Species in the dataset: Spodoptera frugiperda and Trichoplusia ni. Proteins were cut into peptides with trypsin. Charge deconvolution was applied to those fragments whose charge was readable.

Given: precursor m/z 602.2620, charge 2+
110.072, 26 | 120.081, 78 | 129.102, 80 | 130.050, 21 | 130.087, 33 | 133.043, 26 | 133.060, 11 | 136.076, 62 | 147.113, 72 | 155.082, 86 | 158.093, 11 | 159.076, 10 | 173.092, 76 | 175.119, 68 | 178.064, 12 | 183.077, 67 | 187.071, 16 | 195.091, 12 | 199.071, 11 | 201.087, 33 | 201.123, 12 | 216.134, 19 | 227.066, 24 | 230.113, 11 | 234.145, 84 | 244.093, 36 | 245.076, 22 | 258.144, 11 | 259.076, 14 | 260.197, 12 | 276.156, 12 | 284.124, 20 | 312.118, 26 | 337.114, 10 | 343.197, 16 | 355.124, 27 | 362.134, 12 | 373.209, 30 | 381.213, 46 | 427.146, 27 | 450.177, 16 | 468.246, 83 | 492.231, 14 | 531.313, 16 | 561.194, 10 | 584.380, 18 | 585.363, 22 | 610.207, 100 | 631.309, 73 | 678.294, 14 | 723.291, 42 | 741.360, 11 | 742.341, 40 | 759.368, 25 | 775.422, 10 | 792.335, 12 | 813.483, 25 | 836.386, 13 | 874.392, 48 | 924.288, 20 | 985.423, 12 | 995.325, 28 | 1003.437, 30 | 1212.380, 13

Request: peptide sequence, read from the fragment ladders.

Since the precursor at m/z 602.2620 has charge 2+, its neutral mass is 1202.509 Da.

y ladder, starting at 19.018 for water plus a proton, read from the C-terminus:
y1 147.113: +128.095 = K
y2 234.145: +87.032 = S
y3 381.213: +147.068 = F
y4 468.246: +87.033 = S
y5 631.309: +163.063 = Y
y6 759.368: +128.059 = Q
y7 874.392: +115.024 = D
y8 1003.437: +129.045 = E
From the last y ion to the whole peptide (MH+): 200.08 = a gap, perhaps A + E

These singly charged ions give only part of the sequence: <gap 200.08>EDQYSFSK.

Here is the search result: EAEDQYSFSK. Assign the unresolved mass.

EA weighs 200.080, for the gap of 200.08.
The peptide's calculated mass is 1202.509 Da.

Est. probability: 0.99
Marked peaks:
120.081	immonium F
129.102	y1-18
130.087	y1-17
136.076	immonium Y
147.113	y1
173.092	a2
183.077	b2-18
201.087	b2
216.134	y2-18
227.066	internal-ED-18
234.145	y2
244.093	internal-DQ
245.076	internal-ED
312.118	b3-18
381.213	y3
427.146	b4-18
468.246	y4
631.309	y5
741.360	y6-18
742.341	y6-17
759.368	y6
874.392	y7
985.423	y8-18
1003.437	y8